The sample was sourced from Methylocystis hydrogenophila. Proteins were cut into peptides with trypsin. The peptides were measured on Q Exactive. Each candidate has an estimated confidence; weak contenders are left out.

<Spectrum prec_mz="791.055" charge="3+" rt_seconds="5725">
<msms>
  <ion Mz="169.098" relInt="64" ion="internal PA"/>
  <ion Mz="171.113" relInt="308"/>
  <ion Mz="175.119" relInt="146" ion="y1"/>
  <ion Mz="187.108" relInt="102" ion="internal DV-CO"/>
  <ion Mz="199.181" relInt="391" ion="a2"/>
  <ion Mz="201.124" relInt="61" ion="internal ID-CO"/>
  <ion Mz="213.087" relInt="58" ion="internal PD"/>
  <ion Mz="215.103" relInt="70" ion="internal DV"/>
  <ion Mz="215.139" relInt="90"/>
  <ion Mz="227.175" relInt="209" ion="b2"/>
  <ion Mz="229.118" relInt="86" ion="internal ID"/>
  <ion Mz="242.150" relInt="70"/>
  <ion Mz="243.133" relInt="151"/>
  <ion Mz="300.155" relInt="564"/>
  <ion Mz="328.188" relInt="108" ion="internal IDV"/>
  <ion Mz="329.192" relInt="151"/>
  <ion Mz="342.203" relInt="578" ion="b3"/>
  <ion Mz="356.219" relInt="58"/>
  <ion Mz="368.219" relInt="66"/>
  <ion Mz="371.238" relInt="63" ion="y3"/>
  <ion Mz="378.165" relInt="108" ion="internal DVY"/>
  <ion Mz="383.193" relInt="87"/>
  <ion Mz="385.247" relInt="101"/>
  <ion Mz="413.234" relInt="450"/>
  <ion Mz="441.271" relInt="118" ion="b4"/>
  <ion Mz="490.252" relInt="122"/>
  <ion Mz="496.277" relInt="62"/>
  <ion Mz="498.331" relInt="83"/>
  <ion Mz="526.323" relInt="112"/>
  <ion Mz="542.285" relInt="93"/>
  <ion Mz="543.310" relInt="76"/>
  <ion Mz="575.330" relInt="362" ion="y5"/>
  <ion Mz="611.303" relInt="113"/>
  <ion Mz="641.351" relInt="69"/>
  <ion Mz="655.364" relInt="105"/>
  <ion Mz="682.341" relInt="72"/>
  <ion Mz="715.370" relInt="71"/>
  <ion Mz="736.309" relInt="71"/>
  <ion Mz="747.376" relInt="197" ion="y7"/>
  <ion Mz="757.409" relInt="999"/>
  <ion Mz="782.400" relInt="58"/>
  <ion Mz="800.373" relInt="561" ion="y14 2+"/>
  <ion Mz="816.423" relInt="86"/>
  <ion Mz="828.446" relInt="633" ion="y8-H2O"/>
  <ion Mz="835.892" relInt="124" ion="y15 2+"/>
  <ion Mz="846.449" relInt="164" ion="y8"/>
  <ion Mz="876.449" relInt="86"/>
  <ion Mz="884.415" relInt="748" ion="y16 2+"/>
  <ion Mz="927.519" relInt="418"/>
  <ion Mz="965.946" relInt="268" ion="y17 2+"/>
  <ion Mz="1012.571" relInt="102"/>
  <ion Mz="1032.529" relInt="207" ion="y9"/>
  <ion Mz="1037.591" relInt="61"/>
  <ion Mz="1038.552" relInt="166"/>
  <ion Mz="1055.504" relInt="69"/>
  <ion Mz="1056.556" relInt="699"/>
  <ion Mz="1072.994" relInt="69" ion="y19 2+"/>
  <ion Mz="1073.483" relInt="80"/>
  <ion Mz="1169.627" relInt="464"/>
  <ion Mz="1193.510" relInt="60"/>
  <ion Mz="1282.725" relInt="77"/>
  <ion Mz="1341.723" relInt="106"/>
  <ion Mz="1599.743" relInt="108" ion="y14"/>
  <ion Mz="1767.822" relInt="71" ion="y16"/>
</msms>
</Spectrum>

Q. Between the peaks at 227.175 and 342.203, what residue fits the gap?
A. The separation is 115.028, consistent with aspartate (D) at residue mass 115.027.

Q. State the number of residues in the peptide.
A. 21 amino acid residues.

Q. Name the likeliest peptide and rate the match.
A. IIDVYPAPDSMHWVGDGFPVR
Match confidence: near certain
Other contenders: none close
Probable second peptide in the scan: GLELIEVAPGIDIDK, 2+, precursor 791.44. Ions: b2 171.113, b3 300.155, y4 490.252, b5 526.323, b6 655.364, y7 757.409, y9 927.519, y10 1056.556, y12 1282.725